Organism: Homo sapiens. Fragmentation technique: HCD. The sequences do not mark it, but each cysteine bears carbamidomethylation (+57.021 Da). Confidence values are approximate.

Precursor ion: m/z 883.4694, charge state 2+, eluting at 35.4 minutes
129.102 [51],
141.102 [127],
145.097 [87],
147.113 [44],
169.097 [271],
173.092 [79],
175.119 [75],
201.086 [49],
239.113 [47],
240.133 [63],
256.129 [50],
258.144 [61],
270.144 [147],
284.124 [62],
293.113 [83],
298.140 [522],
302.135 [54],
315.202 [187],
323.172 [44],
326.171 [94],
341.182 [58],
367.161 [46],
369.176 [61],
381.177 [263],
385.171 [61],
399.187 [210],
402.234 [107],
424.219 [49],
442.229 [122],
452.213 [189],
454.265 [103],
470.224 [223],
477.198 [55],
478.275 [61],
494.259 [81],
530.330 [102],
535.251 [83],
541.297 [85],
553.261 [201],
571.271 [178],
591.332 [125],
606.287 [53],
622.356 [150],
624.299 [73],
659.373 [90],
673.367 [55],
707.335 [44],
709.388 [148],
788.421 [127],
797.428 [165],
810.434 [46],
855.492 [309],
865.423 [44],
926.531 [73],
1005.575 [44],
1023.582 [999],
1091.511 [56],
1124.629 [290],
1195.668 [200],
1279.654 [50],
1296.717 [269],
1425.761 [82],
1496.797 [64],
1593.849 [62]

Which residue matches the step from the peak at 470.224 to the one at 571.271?
Spacing 101.047 -> threonine (T), residue mass 101.048.

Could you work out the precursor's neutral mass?
The m/z less the proton mass (1.00728), all multiplied by 2, is 1764.924 Da.

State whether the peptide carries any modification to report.
None.

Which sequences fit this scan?
* TAPAETATPAPVEKSPAK (99%)

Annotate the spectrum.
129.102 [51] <y1-H2O>,
141.102 [127] <int(AP-CO)>,
145.097 [87] <a2>,
147.113 [44] <y1>,
169.097 [271] <int(AP)>,
173.092 [79] <b2>,
175.119 [75] <unknown>,
201.086 [49] <int(AE)>,
239.113 [47] <unknown>,
240.133 [63] <int(APA)>,
256.129 [50] <int(SPA)>,
258.144 [61] <int(EK)>,
270.144 [147] <b3>,
284.124 [62] <int(AET-H2O)>,
293.113 [83] <unknown>,
298.140 [522] <int(PAE)>,
302.135 [54] <int(AET)>,
315.202 [187] <y3>,
323.172 [44] <b4-H2O>,
326.171 [94] <int(PVE)>,
341.182 [58] <b4>,
367.161 [46] <unknown>,
369.176 [61] <int(APAE)>,
381.177 [263] <unknown>,
385.171 [61] <unknown>,
399.187 [210] <int(PAET)>,
402.234 [107] <y4>,
424.219 [49] <unknown>,
442.229 [122] <a5>,
452.213 [189] <b5-H2O>,
454.265 [103] <int(PVEK)>,
470.224 [223] <b5>,
477.198 [55] <unknown>,
478.275 [61] <unknown>,
494.259 [81] <int(PAPVE)>,
530.330 [102] <y5>,
535.251 [83] <unknown>,
541.297 [85] <int(PVEKS)>,
553.261 [201] <b6-H2O>,
571.271 [178] <b6>,
591.332 [125] <unknown>,
606.287 [53] <unknown>,
622.356 [150] <int(PAPVEK)>,
624.299 [73] <b7-H2O>,
659.373 [90] <y6>,
673.367 [55] <unknown>,
707.335 [44] <unknown>,
709.388 [148] <unknown>,
788.421 [127] <y16-H2O 2+>,
797.428 [165] <y16 2+>,
810.434 [46] <unknown>,
855.492 [309] <y8>,
865.423 [44] <unknown>,
926.531 [73] <y9>,
1005.575 [44] <y10-H2O>,
1023.582 [999] <y10>,
1091.511 [56] <unknown>,
1124.629 [290] <y11>,
1195.668 [200] <y12>,
1279.654 [50] <unknown>,
1296.717 [269] <y13>,
1425.761 [82] <y14>,
1496.797 [64] <y15>,
1593.849 [62] <y16>

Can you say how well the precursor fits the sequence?
The calculated m/z equals 883.4702; accordingly, the error equals -0.9 ppm.

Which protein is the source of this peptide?
Histone H1.5 (H1-5, P16401), residues 4 to 21.

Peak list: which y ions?
y1, y3, y4, y5, y6, y8, y9, y10, y11, y12, y13, y14, y15 and y16.

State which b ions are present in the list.
b2, b3, b4, b5 and b6.